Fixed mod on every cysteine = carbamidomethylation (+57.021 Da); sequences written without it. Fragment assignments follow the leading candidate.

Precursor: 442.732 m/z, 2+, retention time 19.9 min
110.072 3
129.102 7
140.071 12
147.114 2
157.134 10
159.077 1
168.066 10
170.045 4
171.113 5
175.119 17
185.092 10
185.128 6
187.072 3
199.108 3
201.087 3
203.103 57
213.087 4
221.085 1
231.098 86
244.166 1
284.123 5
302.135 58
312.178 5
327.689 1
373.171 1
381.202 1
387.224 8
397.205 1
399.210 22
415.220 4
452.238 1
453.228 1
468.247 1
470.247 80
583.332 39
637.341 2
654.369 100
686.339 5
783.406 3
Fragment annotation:
H immonium	110.072
int AI-CO	157.134
int AS	159.077
y1	175.119
int AI	185.128
int EA	201.087
a2	203.103
b2-H2O	213.087
b2	231.098
b3-H2O	284.123
b3	302.135
y2	312.178
y6++	327.689
y3-H2O	381.202
a4	387.224
b4-H2O	397.205
y3	399.210
b4	415.220
y4-H2O	452.238
b5-H2O	468.247
y4	470.247
y5	583.332
y6-NH3	637.341
y6	654.369
y7	783.406
Putative IDs:
- TEAIASHR - 0.99
Modified residues: none
Monoisotopic mass: 883.4512 Da
Intensity explained: 89%
Backbone bonds with an ion: 7 of 7
From protein: Lysosomal alpha-glucosidase (GAA, P10253)
Protein's organism: Homo sapiens
Precursor neutral mass: 883.449 Da

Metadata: Material from Homo sapiens was analysed. Fragmentation: HCD.